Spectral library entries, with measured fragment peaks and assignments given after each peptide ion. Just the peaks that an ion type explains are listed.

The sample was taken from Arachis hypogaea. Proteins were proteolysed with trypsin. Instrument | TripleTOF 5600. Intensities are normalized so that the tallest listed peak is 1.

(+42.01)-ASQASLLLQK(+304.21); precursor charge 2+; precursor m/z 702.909
329.15,0.531 <b3>
400.19,0.409 <b4>
451.31,1.000 <y1>
469.21,0.516 <b5-H2O>
562.34,0.438 <y2-NH3>
579.37,0.679 <y2>
582.30,0.530 <b6-H2O>
692.47,0.347 <y3>
805.54,0.446 <y4>
1005.65,0.438 <y6>
Estimated confidence: 0.99

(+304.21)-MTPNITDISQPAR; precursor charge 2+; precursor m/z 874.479
175.12,0.026 <y1>
326.19,0.027 <y3-NH3>
343.21,0.025 <y3>
408.26,0.024 <a1>
436.25,0.139 <b1>
509.30,0.014 <a2>
519.30,0.021 <b2-H2O>
537.29,0.056 <b2>
541.26,0.014 <y5-NH3>
671.38,0.082 <y6>
748.40,0.016 <b4>
1077.55,0.030 <b7>
1211.63,0.129 <y11>
1312.67,0.059 <y12>
1747.94,1.000 <precursor>
Estimated confidence: 0.99

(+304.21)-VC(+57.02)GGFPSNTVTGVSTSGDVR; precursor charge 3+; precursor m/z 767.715
158.10,0.376 <y1-NH3>
175.12,0.450 <y1>
274.19,0.898 <y2>
400.18,0.349 <PSNT internal>
404.28,0.921 <b1>
533.27,0.420 <y5>
634.32,0.308 <y6>
820.42,0.291 <y8>
825.41,0.940 <b5>
877.45,0.340 <y9>
978.49,1.000 <y10>
1009.50,0.288 <b7>
Estimated confidence: 0.99

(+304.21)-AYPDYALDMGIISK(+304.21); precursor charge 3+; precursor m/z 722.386
304.10,0.111 <DMG internal>
376.15,0.131 <YPD internal>
376.25,0.988 <b1>
451.32,0.588 <y1>
511.32,0.247 <a2>
538.35,1.000 <y2>
539.32,0.716 <b2>
651.43,0.635 <y3>
751.38,0.560 <b4>
821.53,0.136 <y5>
914.47,0.182 <b5>
985.48,0.134 <b6>
1213.61,0.278 <b8>
1401.67,0.109 <b10>
Estimated confidence: 0.99

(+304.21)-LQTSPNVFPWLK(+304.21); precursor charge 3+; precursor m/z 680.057
305.21,0.326 <whole tag>
418.30,0.854 <b1>
451.31,1.000 <y1>
546.35,0.382 <b2>
564.41,0.433 <y2>
647.41,0.182 <b3>
716.43,0.279 <b4-H2O>
734.43,0.668 <b4>
750.47,0.307 <y3>
847.53,0.919 <y4>
945.51,0.622 <b6>
1044.58,0.250 <b7>
Estimated confidence: 0.99